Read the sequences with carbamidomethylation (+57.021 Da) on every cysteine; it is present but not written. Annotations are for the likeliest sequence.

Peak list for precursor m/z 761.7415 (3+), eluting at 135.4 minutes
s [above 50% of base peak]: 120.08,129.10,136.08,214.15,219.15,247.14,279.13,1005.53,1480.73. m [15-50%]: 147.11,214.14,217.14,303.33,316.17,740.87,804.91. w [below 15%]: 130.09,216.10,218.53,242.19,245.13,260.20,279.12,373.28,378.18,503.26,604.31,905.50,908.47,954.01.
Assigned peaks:
y1+ +K: 147.11
y2+ +I: 260.20
y3+ +L: 373.28
y7+: 908.47
y8+ +P: 1005.53
y8++: 503.26
y12+: 1480.73
y12++: 740.87
y13++ +K: 804.91
b2+ +VF: 247.14
b3+ +M: 378.18
y1-H2O+: 129.10
y1-NH3+: 130.09
y2-H2O+: 242.19
a2+: 219.15
internal-MI-CO: 217.14
internal-MI: 245.13
internal-FM: 279.12
internal-MIA: 316.17
imm. F: 120.08
imm. Y: 136.08
Rank 1: VFMIAIKPSYQPNYEELIK (99%)
Monoisotopic mass: 2282.2021 Da
Cleavages seen: 9 of 18
Source protein: Motility protein A-flagellar motor component (NAMH_1162, B9LAA0)
Location: 61-79
Observed mass: 2282.203 Da

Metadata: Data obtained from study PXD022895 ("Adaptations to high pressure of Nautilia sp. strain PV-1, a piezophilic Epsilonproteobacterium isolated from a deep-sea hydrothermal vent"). Taxon: Nautilia sp. PV-1. Sample details: strain: PV-1; material: cells; genome: NZ_CP026530. Digestion of the proteins employed trypsin. Spectrometer: Q Exactive HF.